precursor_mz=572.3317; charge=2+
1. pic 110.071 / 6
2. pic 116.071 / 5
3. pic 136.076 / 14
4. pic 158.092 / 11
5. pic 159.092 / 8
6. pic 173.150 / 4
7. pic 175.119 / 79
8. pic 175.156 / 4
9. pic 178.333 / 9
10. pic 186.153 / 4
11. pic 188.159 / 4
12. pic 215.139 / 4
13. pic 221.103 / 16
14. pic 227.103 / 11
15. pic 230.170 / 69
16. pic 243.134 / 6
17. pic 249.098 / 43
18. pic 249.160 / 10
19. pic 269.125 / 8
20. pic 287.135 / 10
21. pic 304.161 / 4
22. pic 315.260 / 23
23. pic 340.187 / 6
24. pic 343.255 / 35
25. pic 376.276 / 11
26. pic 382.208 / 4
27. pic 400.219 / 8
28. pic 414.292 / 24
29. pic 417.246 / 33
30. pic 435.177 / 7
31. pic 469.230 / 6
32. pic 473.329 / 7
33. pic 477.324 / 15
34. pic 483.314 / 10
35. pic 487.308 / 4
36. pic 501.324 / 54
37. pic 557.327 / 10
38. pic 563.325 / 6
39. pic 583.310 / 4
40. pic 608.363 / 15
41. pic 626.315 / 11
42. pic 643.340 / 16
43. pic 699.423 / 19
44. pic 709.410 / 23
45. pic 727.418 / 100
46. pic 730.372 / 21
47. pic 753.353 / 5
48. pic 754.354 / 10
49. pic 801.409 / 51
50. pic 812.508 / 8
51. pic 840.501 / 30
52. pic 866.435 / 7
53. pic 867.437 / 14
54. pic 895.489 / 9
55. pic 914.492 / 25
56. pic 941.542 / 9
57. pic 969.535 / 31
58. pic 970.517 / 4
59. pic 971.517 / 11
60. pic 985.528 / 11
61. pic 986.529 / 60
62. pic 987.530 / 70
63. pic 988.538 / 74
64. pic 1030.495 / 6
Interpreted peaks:
- y1-17, 158.092
- y1, 175.119
- int(EL-28), 215.139
- int(PE), 227.103
- tag ion, 230.170
- int(EL), 243.134
- y2-17, 287.135
- y2, 304.161
- a1, 315.260
- int(PEL), 340.187
- b1, 343.255
- y3-17, 400.219
- b2, 414.292
- y3, 417.246
- int(PELE), 469.230
- a3, 473.329
- b3-18, 483.314
- b3, 501.324
- precursor-18(2+), 563.325
- y5-17, 626.315
- y5, 643.340
- a5, 699.423
- b5-18, 709.410
- b5, 727.418
- y6, 730.372
- y7, 801.409
- a6, 812.508
- b6, 840.501
- b7, 969.535
Match: (tmt)-LASPELER
Est. probability: 0.99
Other possibilities: none close
Modified residues: a TMT 6/10/11-plex tag on the N-terminus | Elemental formula: C47[13C]4H87N12[15N]O16 | Calculated monoisotopic mass: 1142.6498 Da | Bonds covered: 6 of 7 | Precursor neutral mass: 1142.649 Da

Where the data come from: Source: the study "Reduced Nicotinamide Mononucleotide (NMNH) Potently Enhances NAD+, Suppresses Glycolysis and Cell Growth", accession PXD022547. The origin of the sample is Homo sapiens. For digestion, trypsin was used. MS instrument: Orbitrap Fusion Lumos | fragmentation: HCD.